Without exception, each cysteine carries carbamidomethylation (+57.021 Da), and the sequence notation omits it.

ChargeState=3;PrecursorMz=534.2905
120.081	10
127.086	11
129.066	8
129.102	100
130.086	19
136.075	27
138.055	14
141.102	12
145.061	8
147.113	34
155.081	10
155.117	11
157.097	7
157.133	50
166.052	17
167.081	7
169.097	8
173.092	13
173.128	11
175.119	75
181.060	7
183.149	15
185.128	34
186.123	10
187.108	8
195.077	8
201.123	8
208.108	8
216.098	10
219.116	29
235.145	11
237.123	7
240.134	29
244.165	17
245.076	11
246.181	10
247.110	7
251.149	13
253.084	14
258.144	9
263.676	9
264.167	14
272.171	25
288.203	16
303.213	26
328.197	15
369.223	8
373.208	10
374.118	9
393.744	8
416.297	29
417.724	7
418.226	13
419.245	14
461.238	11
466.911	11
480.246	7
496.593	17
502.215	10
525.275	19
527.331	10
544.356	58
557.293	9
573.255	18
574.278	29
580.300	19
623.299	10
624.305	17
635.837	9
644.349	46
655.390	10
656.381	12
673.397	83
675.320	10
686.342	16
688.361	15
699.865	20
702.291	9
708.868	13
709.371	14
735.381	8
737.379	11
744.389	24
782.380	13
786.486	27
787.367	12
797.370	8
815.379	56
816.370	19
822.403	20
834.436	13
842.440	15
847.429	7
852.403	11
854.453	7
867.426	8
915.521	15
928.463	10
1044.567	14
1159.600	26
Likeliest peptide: LAEKDEEIEQIKR
Estimated confidence: 0.99
PTMs: none
Molecular formula: C68H117N19O25
Precursor error: +1.8 ppm
Backbone bonds with an ion: 12 of 12
Precursor neutral mass: 1599.850 Da
Ions assigned: 157.133 a2 | 175.119 y1 | 185.128 b2 | 240.134 int(EK-H2O) | 245.076 int(DE) | 258.144 int(EK) | 264.167 y4-NH3(2+) | 303.213 y2 | 328.197 y5-H2O(2+) | 374.118 int(DEE) | 393.744 y6(2+) | 416.297 y3 | 496.593 y12(3+) | 502.215 int(EKDE) | 527.331 y4-NH3 | 544.356 y4 | 557.293 b5 | 580.300 y9(2+) | 635.837 y10-NH3(2+) | 644.349 y10(2+) | 655.390 y5-H2O | 673.397 y5 | 686.342 b6 | 699.865 y11-H2O(2+) | 708.868 y11(2+) | 709.371 y11(2+) 13C | 735.381 y12-H2O(2+) | 744.389 y12(2+) | 786.486 y6 | 797.370 b7-H2O | 815.379 b7 | 915.521 y7 | 928.463 b8 | 1044.567 y8 | 1159.600 y9

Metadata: The origin of the sample is Danio rerio. The sample: material: whole brain homogenate. Proteolytic enzyme: trypsin. Mass spectrometer: Q Exactive.